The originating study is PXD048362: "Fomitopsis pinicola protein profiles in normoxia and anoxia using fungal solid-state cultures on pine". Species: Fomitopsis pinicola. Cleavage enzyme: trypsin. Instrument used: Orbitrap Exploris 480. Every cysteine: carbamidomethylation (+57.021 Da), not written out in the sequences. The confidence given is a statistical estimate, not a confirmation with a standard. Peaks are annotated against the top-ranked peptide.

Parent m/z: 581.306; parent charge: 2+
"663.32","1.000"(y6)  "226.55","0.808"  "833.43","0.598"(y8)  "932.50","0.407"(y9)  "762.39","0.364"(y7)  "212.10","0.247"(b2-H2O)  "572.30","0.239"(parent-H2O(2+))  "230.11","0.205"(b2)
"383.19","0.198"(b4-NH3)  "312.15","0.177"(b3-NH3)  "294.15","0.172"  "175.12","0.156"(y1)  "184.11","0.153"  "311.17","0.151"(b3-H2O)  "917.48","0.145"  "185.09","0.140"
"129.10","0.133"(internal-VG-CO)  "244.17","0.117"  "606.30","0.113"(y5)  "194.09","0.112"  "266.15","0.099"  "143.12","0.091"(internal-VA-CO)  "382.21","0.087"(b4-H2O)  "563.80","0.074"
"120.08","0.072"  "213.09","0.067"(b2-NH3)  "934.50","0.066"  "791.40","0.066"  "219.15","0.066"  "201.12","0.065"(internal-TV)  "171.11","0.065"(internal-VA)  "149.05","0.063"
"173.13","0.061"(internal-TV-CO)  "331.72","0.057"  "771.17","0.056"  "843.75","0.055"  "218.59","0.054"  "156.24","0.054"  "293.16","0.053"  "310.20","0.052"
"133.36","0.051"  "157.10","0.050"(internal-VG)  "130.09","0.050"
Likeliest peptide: QTVAVGCSLAR (0.99)
Measured neutral mass: 1160.597 Da